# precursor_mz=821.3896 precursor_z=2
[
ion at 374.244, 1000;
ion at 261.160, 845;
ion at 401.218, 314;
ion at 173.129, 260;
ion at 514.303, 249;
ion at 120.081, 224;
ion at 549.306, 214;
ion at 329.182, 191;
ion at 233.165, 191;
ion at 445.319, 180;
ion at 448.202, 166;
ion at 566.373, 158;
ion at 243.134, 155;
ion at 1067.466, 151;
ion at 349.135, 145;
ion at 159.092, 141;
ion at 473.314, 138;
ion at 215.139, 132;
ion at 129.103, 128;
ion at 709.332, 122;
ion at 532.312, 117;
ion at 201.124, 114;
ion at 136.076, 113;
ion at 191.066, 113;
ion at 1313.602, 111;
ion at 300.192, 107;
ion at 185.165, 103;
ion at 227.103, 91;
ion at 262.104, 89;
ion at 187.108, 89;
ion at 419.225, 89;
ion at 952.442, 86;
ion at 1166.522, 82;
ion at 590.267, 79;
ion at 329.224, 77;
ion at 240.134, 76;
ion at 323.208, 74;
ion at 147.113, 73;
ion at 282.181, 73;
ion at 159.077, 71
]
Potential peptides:
* SIQFVD(+57.02)WC(+57.02)PTGFK | about even, 50%
Marked peaks:
immonium F: 120.081
y1-H2O+: 129.103
y1+: 147.113
immonium W: 159.092
a2+: 173.129
b2+: 201.124
b3+: 329.182
y7++: 448.202
y5+: 549.306
y6+: 709.332
y8+: 1067.466
y9+: 1166.522
y10+: 1313.602

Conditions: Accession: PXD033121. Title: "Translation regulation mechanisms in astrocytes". The sample under study is from Mus musculus. Proteins were cut into peptides with trypsin. Precursors were fragmented using HCD; instrument: Q Exactive HF.